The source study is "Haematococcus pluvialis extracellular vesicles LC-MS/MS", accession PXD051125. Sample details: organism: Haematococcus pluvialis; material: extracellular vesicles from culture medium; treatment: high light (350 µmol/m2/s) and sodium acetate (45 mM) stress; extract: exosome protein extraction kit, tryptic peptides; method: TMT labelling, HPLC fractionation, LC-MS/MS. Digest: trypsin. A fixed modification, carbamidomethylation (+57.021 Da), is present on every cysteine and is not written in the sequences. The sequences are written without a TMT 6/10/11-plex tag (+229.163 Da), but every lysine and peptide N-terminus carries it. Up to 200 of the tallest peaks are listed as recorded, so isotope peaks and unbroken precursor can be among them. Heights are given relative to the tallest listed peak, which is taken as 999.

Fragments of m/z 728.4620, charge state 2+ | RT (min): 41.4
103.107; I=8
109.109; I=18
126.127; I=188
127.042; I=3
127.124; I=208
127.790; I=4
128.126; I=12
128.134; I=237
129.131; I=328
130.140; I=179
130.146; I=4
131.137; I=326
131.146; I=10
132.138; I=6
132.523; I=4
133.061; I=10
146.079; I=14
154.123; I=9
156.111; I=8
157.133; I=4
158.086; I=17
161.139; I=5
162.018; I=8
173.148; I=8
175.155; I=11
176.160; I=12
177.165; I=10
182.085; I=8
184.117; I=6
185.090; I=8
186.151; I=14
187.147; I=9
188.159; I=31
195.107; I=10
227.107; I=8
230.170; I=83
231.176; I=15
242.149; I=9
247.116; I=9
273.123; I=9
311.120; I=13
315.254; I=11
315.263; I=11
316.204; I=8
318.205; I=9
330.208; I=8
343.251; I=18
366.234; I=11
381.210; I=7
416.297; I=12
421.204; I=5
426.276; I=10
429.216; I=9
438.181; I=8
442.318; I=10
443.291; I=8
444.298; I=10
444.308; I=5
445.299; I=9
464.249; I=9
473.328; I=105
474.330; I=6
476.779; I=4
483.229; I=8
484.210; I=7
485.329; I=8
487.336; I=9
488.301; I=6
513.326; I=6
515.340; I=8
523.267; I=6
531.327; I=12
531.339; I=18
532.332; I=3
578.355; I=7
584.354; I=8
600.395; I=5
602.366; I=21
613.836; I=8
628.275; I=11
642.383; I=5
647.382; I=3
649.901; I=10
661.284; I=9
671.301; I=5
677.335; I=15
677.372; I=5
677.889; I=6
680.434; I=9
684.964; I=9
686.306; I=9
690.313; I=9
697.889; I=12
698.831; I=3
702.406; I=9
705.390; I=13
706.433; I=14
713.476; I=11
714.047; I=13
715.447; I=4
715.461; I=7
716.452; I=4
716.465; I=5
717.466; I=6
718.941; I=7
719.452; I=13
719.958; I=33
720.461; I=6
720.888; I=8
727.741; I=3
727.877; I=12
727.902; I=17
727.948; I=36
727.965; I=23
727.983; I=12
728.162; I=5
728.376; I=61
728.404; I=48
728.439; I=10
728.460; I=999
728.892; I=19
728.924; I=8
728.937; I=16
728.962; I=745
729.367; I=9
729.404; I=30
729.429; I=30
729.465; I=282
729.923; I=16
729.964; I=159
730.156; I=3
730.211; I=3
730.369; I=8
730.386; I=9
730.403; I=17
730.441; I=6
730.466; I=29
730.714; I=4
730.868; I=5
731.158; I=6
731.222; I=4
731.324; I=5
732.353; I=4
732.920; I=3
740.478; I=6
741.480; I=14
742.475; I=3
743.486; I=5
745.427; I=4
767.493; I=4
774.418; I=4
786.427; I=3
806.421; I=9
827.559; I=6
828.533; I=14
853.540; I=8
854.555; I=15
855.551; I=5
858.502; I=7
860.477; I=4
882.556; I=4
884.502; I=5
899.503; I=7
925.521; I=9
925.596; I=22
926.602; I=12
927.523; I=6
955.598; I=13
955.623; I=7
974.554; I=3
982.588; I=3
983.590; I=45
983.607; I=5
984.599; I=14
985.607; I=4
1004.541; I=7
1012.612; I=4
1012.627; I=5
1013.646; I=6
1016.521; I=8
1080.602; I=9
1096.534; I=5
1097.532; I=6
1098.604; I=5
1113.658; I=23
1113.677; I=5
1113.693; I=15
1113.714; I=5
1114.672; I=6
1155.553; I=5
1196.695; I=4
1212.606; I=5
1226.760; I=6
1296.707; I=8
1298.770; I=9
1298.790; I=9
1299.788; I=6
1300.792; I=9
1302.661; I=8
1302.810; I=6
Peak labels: 473.328 is y2; 602.366 is y3; 715.461 is y4; 828.533 is y5; 925.596 is y6; 1012.627 is y7; 1113.658 is y8; 343.251 is b1; 444.298 is b2; 531.339 is b3; 741.480 is b5; 854.555 is b6; 983.590 is b7; 584.354 is y3-H2O; 513.326 is b3-H2O; 315.263 is a1; 713.476 is a5; 955.598 is a7; 719.452 is parent-H2O^2; 719.958 is parent-NH3^2; 728.460 is parent^2; 230.170 is cleaved tag; 126.127 is tag reporter; 127.124 is tag reporter; 128.126 is tag reporter; 128.134 is tag reporter; 129.131 is tag reporter; 130.140 is tag reporter; 130.146 is tag reporter; 131.137 is tag reporter; 131.146 is tag reporter; 132.138 is tag reporter 13C; 231.176 is cleaved tag 13C; 474.330 is y2 13C; 716.465 is y4 13C; 720.461 is parent-NH3^2 13C; 855.551 is b6 13C; 926.602 is y6 13C; 984.599 is b7 13C; 985.607 is b7 13C2
Match: ITSPLLEPK [99%]
Formula: C62[13C]8H120N12[15N]2O18; Calculated monoisotopic mass: 1454.9114 Da; Matched intensity: 54%; Cleavages seen: 7 of 8; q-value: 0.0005; Order not fixed by the main ion series: P8-K9